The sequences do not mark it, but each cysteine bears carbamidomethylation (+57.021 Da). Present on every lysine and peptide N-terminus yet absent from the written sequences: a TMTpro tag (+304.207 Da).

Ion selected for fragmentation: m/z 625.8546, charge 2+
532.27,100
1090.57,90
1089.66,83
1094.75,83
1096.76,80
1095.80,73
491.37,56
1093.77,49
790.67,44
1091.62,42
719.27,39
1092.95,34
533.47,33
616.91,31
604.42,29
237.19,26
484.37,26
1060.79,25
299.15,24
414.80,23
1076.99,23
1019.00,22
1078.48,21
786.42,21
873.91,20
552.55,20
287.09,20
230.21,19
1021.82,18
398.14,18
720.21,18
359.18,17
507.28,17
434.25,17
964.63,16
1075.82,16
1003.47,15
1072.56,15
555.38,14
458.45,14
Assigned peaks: 491.37 -> b2 | 532.27 -> y5 | 604.42 -> b3 | 616.91 -> prec-H2O^2 | 719.27 -> b4 | 720.21 -> b4 iso1 | 790.67 -> b5
Call: SVLDATGQR
Posterior probability: 95%
Not ruled out: none
Modifications: only the fixed ones
Explained intensity: 23%
Bond coverage: 4 of 8
Protein's organism: Homo sapiens
Observed mass: 1249.695 Da
Residues the ladder does not order: S1-V2, T6-R9

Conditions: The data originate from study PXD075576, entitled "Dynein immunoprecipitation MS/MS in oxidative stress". Species: Homo sapiens. Digest: trypsin. Mass spectrometer: Orbitrap Eclipse. Fragmentation method: HCD. Fragment masses are of low resolution, good to about 0.5 m/z.